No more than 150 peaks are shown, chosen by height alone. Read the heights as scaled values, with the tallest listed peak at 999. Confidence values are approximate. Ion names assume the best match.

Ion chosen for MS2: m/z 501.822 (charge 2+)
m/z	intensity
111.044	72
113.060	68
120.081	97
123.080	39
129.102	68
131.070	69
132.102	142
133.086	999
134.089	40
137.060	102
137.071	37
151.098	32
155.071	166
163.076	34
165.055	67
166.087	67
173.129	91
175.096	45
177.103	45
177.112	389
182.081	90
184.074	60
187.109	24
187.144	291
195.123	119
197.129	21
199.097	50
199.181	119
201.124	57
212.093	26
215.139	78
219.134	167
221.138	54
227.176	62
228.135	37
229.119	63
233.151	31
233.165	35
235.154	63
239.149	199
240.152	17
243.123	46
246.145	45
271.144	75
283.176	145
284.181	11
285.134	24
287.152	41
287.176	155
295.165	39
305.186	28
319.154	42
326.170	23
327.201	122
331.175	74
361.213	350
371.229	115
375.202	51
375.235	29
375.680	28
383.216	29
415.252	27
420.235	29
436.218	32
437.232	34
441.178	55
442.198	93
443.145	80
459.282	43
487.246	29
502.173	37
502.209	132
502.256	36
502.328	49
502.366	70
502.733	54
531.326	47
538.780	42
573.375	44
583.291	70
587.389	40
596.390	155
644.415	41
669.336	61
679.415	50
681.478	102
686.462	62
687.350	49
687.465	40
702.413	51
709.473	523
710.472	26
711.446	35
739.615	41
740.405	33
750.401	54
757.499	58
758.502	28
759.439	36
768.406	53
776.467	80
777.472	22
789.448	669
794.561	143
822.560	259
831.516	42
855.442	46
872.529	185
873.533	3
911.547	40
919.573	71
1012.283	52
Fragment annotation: 132.102 y1+, 246.145 y2+, 776.467 y7+, 227.176 b2+, 573.375 b5+, 686.462 b6+, 757.499 b7+, 228.135 y2-H2O+, 229.119 y2-NH3+, 759.439 y7-NH3+, 872.529 y8-NH3+, 199.181 a2+, 120.081 imm. F, 687.465 b6+ 13C, 758.502 b7+ 13C, 777.472 y7+ 13C, 873.533 y8-NH3+ 13C
Putative peptide: LLKAFIANL (confidence 0.90)
Modified residues: none
Chemical formula: C49H83N11O11
Calculated monoisotopic mass: 1001.6274 Da
Explained intensity: 11%
Cleavages seen: 5 of 8
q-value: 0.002
From protein: Huntingtin (HTT, P42858)
Position in protein: 251-259
Precursor neutral mass: 1001.629 Da

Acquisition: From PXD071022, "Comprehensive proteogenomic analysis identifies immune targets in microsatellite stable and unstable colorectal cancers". Organism(s): Homo sapiens. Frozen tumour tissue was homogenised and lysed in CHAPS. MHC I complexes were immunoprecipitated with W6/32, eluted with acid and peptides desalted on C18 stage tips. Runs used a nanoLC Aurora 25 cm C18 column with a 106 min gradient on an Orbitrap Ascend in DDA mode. Experimental condition: material: primary tumor tissue (colon); clinical group: colorectal adenocarcinoma; extract: HLA class I peptides (W6/32 immunoprecipitation). Protease digestion: not performed. Recorded on Orbitrap Ascend.